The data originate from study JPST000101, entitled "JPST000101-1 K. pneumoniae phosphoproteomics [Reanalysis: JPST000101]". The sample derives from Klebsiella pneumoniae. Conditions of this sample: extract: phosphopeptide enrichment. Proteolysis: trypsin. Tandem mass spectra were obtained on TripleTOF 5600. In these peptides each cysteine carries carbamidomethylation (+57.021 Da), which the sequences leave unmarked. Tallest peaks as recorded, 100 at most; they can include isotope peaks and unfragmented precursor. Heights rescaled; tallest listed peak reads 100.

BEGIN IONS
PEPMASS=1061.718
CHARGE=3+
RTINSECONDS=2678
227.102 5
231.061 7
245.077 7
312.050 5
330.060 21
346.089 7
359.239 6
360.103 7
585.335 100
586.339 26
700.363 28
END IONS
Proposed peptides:
1. DDDEDEDEDEDADDNSDDDNSIDPELAR, 60%
Observed mass: 3182.132 Da
Marked peaks:
| m/z | ion |
|---|---|
| 585.335 | y5 |
| 700.363 | y6 |
| 586.339 | y5 isotope |
| 360.103 | DDE internal |
| 245.077 | DE internal |
| 231.061 | b2 |
| 346.089 | b3 |
| 359.239 | y3 |
| 227.102 | PE internal |